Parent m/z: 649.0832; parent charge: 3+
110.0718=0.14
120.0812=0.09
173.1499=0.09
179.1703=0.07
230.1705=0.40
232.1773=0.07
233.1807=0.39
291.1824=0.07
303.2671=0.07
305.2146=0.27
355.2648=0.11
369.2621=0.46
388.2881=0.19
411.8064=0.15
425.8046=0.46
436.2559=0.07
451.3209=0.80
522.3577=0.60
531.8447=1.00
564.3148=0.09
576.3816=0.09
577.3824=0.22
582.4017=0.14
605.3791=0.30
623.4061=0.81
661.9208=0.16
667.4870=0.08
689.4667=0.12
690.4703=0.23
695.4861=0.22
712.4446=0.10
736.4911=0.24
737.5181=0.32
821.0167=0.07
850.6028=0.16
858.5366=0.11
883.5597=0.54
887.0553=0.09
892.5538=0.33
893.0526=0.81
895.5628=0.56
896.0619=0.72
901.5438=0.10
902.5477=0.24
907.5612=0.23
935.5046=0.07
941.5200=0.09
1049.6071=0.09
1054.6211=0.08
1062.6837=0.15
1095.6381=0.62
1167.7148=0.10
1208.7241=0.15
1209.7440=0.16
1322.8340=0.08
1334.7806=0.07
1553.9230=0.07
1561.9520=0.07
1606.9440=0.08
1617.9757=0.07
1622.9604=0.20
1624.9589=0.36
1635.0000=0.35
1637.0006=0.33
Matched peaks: 451.32 is y1 | 522.36 is y2 | 623.41 is y3 | 736.49 is y4 | 883.56 is y5 | 1095.64 is y7 | 1208.72 is y8 | 737.52 is b1 | 369.26 is b1^2 | 850.60 is b2 | 425.80 is b2^2 | 1062.68 is b4 | 531.84 is b4^2 | 1209.74 is b5 | 605.38 is b5^2 | 1322.83 is b6 | 661.92 is b6^2 | 712.44 is b7^2 | 120.08 is imm. F | 305.21 is intact tag
Possible identities:
1. (+304.21)-K(+304.21)LPDFLTAK(+304.21) | secure, 99%
PTMs: a TMTpro tag on the N-terminus, a TMTpro tag on K1 and a TMTpro tag on K9 | Monoisotopic mass: 1944.2230 Da | Precursor mass error: +2.5 ppm | Intensity explained: 47% | Cleavages seen: 7 of 8 | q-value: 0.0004 | Observed mass: 1944.228 Da | Order not shown by the fragments: P3-D4

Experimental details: The sample was sourced from Homo sapiens. Sample details: material: cells; health: childhood B cell precursor acute lymphoblastic leukemia; extract: soluble protein after heat treatment; fraction: 55. Digestion: trypsin. Fragment spectra were generated by HCD and measured on Q Exactive HF.